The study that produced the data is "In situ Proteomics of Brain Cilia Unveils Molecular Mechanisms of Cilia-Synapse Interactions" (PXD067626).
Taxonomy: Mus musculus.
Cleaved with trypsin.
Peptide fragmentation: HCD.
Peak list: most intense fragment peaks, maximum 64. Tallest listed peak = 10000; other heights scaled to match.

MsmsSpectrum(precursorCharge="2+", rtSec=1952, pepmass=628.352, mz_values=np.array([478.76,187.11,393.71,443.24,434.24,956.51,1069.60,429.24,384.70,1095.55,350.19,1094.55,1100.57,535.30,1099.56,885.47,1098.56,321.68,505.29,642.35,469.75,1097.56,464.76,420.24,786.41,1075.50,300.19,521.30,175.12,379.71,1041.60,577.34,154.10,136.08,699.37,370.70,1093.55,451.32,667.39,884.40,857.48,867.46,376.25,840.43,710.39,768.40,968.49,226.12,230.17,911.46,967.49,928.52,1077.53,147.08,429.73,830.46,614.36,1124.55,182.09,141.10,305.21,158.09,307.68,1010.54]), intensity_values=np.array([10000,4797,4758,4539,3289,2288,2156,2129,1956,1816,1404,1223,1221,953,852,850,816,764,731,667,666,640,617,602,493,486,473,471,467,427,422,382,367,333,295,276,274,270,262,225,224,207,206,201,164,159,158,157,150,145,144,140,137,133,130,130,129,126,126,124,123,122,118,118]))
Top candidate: [TMTpro]-AEHGSVALPA
Reliability: firm
Modified residues: a TMTpro tag on the N-terminus | Chemical formula: C49[13C]7H91N13[15N]2O17 | Monoisotopic mass: 1254.6893 Da | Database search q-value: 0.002 | Protein's organism: Mus musculus | Residues whose order the peaks leave open: P9-A10
Fragment annotation:
- 187.11: y2
- 300.19: y3
- 376.25: b1
- 505.29: b2
- 642.35: b3
- 699.37: b4
- 786.41: b5
- 393.71: b5 2+
- 885.47: b6
- 443.24: b6 2+
- 956.51: b7
- 478.76: b7 2+
- 1069.60: b8
- 535.30: b8 2+
- 768.40: b5-H2O
- 384.70: b5-H2O 2+
- 867.46: b6-H2O
- 434.24: b6-H2O 2+
- 469.75: b7-H2O 2+
- 857.48: a6
- 928.52: a7
- 1041.60: a8
- 305.21: tag ion